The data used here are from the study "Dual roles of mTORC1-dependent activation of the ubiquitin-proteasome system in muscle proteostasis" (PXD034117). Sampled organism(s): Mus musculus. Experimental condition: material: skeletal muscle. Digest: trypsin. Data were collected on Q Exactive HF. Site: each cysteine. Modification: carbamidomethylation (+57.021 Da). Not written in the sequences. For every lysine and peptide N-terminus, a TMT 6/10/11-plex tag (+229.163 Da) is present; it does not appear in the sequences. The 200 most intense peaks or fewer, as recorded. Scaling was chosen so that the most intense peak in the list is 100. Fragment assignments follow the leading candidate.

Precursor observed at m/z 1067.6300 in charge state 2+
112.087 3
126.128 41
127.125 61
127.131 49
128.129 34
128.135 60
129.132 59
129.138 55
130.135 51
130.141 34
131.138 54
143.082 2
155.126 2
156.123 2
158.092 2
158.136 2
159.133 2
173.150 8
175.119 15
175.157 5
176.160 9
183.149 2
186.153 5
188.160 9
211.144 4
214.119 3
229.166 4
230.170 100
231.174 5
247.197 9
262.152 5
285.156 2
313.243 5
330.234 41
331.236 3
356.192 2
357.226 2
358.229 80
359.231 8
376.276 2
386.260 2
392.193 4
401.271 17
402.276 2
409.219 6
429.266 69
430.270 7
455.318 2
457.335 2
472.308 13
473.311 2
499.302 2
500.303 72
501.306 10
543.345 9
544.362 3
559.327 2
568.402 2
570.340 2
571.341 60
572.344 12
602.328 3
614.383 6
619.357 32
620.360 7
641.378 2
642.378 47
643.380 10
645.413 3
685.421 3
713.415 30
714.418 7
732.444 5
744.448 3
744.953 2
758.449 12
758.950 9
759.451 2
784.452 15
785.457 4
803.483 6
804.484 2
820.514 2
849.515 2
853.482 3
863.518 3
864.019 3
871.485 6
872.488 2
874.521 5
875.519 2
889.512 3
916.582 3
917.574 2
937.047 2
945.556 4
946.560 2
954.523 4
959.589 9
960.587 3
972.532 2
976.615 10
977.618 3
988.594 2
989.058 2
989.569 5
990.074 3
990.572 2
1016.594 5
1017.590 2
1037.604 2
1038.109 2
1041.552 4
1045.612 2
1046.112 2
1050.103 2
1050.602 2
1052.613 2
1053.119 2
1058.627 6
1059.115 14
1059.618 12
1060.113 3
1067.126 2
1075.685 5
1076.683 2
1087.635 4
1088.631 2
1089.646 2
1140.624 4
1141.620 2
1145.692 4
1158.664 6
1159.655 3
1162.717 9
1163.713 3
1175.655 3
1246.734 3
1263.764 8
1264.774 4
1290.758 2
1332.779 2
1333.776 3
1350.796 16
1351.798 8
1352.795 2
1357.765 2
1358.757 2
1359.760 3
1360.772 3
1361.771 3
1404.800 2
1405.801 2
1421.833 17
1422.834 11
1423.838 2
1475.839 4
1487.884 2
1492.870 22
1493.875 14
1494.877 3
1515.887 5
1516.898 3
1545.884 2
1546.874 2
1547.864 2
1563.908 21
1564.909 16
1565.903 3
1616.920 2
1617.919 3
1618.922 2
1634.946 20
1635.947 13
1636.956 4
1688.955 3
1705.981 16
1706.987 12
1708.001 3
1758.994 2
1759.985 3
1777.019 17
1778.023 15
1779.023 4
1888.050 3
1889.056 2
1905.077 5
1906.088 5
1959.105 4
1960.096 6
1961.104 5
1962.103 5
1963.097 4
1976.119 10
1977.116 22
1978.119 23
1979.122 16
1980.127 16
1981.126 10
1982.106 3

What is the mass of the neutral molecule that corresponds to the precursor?
2133.245 Da [(m/z − 1.00728) × 2].

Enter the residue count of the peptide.
Number of residues: 17.

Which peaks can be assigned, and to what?
230.17 is intact tag, 358.23 is b(1), 500.30 is b(3), 429.27 is b(2), 127.13 is reporter ion, 128.14 is reporter ion, 571.34 is b(4), 129.13 is reporter ion, 129.14 is reporter ion, 131.14 is reporter ion, 130.14 is reporter ion, 127.13 is reporter ion, 642.38 is b(5), 330.23 is a(1), 126.13 is reporter ion, 128.13 is reporter ion, 130.14 is reporter ion, 619.36 is y(5), 713.42 is b(6), 1492.87 is y(12), 1563.91 is y(13), 1634.95 is y(14), 401.27 is a(2), 1421.83 is y(11), 1777.02 is y(16), 1564.91 is y(13) iso1, 1705.98 is y(15), 1350.80 is y(10), 784.45 is b(7), 1778.02 is y(16) iso1, 175.12 is y(1), 1059.12 is prec-NH3^2, 1493.88 is y(12) iso1, 472.31 is a(3), 1635.95 is y(14) iso1, 572.34 is b(4) iso1, 1706.99 is y(15) iso1, 1059.62 is prec-NH3^2 iso1, 758.45 is b(12)^2, 1422.83 is y(11) iso1, 643.38 is b(5) iso1, 976.62 is y(6), 501.31 is b(3) iso1, 543.35 is a(4), 1162.72 is y(8), 758.95 is b(12)^2 iso1, 959.59 is y(6)-NH3, 1263.76 is y(9), 1351.80 is y(10) iso1, 359.23 is b(1) iso1, 430.27 is b(2) iso1, 714.42 is b(6) iso1, 620.36 is y(5) iso1, 871.49 is b(8), 1058.63 is prec-H2O^2, 409.22 is y(3), 614.38 is a(5), 231.17 is intact tag iso1, 1075.69 is y(7), 1515.89 is b(12), 262.15 is y(2), 1140.62 is b(11)-H2O, 954.52 is b(9)-H2O, 1264.77 is y(9) iso1, 1041.55 is b(10)-H2O, 392.19 is y(3)-NH3, 785.46 is b(7) iso1, 211.14 is int PI, 1779.02 is y(16) iso2, 1145.69 is y(8)-NH3, 1636.96 is y(14) iso2, 1475.84 is y(12)-NH3, 1333.78 is y(10)-NH3, 977.62 is y(6) iso1, 331.24 is a(1) iso1, 1060.11 is prec-NH3^2 iso2, 1516.90 is b(12) iso1, 1163.71 is y(8) iso1, 602.33 is y(5)-NH3, 1708.00 is y(15) iso2, 1494.88 is y(12) iso2, 1617.92 is y(14)-NH3, 864.02 is b(14)^2 iso1, 685.42 is a(6), 1688.96 is y(15)-NH3, 863.52 is b(14)^2, 1565.90 is y(13) iso2, 1759.99 is y(16)-NH3, 214.12 is int AAA, 645.41 is int TSVK, 960.59 is y(6)-NH3 iso1, 544.36 is int SVK, 1246.73 is y(9)-NH3, 112.09 is imm(R-NH3), 1546.87 is y(13)-NH3, 285.16 is int AAAA, 1404.80 is y(11)-NH3, 1141.62 is b(11)-H2O iso1, 1423.84 is y(11) iso2, 1352.80 is y(10) iso2, 457.34 is int VK, 1332.78 is y(10)-H2O, 568.40 is int KPI, 1758.99 is y(16)-H2O, 1076.68 is y(7) iso1, 183.15 is int PI-CO, 1618.92 is y(14)-NH3 iso1, 1616.92 is y(14)-H2O, 143.08 is int AA, 1545.88 is y(13)-H2O, 473.31 is a(3) iso1, 1405.80 is y(11)-NH3 iso1, 759.45 is b(12)^2 iso2, 872.49 is b(8) iso1, 402.28 is a(2) iso1, 158.09 is y(1)-NH3, 455.32 is int KP, 937.05 is b(15)^2, 972.53 is b(9)

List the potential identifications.
1. QAAAAAASTSVKPIFSR, confident